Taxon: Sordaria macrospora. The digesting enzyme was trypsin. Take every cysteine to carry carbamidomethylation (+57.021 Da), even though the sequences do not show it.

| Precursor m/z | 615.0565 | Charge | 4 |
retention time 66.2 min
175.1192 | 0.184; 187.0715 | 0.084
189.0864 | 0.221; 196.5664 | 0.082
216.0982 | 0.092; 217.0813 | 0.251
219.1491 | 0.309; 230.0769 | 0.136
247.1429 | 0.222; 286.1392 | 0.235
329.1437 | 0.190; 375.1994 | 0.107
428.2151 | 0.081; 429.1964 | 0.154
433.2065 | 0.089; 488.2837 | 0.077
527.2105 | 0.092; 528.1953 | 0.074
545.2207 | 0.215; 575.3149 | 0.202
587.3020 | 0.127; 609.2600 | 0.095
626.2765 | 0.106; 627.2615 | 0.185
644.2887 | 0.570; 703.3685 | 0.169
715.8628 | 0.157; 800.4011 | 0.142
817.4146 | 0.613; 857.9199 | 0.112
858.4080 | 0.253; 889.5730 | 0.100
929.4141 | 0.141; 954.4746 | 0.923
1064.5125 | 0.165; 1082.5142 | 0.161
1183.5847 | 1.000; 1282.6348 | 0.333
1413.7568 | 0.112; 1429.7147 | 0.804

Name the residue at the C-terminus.
Arginine (R)

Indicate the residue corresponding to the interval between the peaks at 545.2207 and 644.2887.
The step is 99.0680; valine (V) has residue mass 99.0684 and matches it.

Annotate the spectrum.
175.1192: y1+; 375.1994: y3+; 488.2837: y4+; 575.3149: y5+; 703.3685: y6+; 817.4146: y7+; 954.4746: y8+; 1082.5142: y9+; 1183.5847: y10+; 1282.6348: y11+; 428.2151: y11+++; 1429.7147: y12+; 800.4011: y14++; 857.9199: y15++; 217.0813: b2+; 545.2207: b5+; 644.2887: b6+; 929.4141: b9+; 1064.5125: y9-H2O+; 527.2105: b5-H2O+; 528.1953: b5-NH3+; 626.2765: b6-H2O+; 627.2615: b6-NH3+; 189.0864: a2+; 187.0715: int. DA; 216.0982: int. QS; 219.1491: int. VF-CO; 230.0769: int. DN; 247.1429: int. VF; 286.1392: int. VDA; 329.1437: int. VDN; 433.2065: int. DAVF

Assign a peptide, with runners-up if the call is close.
SEVDNVVDAVFVTQHNQSLAER (prob. 99%)

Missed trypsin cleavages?
None were missed.

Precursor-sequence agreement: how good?
m/z (calc) = 615.0556; error = +1.5 ppm.